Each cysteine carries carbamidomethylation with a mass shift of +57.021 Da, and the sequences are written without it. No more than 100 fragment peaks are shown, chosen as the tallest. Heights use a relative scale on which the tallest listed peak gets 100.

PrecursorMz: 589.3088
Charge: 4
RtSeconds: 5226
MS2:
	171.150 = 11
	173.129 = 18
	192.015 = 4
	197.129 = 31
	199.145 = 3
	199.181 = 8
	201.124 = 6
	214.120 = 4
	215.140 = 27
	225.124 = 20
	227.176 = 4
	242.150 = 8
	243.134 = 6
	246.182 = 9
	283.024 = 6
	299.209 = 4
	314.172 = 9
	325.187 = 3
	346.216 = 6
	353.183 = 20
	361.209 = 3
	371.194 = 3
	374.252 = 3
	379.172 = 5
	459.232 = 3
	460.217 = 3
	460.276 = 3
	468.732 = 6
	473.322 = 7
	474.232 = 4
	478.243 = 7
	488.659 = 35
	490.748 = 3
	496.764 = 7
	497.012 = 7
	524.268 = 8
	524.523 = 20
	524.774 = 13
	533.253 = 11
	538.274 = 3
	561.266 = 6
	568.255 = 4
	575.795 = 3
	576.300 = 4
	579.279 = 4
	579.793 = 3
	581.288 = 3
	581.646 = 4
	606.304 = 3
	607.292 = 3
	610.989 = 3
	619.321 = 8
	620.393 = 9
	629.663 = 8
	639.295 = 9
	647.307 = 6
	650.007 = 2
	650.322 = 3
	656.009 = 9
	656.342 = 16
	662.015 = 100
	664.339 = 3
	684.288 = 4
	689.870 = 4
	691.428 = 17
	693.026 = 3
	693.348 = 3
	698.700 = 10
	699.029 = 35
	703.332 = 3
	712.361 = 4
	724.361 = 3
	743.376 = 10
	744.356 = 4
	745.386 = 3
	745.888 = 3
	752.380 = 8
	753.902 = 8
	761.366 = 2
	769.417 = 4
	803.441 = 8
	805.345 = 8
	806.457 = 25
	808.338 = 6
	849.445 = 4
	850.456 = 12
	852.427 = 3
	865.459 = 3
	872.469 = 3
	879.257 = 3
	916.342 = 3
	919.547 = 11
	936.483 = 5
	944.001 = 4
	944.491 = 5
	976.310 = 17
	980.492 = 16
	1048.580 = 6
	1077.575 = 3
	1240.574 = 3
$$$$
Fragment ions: 374.25 is y3 +RAK, 473.32 is y4 +V, 620.39 is y5 +F, 691.43 is y6 +A, 346.22 is y6 2+, 806.46 is y7 +D, 919.55 is y8 +I, 460.28 is y8 2+, 1048.58 is y9 +E, 689.87 is y12 2+ +SDK, 753.90 is y13 2+ +Q, 803.44 is y14 2+ +V, 581.65 is y15 3+ +H, 944.00 is y17 2+ +GS, 629.66 is y17 3+, 662.02 is y18 3+ +P, 496.76 is y18 4+, 243.13 is b2 +EL, 371.19 is b3 +Q, 201.12 is y2-NH3, 745.39 is y13-NH3 2+, 225.12 is b2-H2O, 353.18 is b3-H2O, 215.14 is a2, 379.17 is internal PGSH, 478.24 is internal PGSHV, 606.30 is internal PGSHVQ, 497.01 is y18 4+ M+1, 745.89 is y13-NH3 2+ M+1
Candidates:
1. ELQPGSHVQSDKEIDAFVRAK | 0.99
Modifications: none | Monoisotopic mass: 2353.2026 Da | Mass error: +1.5 ppm | Matched intensity: 40% | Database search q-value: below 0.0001 | From protein: Choline dehydrogenase, mitochondrial (Chdh, Q8BJ64) | Residues: 487-507

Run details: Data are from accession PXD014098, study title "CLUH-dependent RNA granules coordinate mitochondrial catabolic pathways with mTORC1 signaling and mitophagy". The sample originates from Mus musculus. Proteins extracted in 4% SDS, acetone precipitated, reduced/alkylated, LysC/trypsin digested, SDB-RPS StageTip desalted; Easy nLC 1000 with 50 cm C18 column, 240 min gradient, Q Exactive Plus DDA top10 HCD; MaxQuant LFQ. Recorded for this sample: material: primary hepatocytes; genotype: liver-specific Cluh knockout. Digestion: trypsin. The fragments were produced by HCD.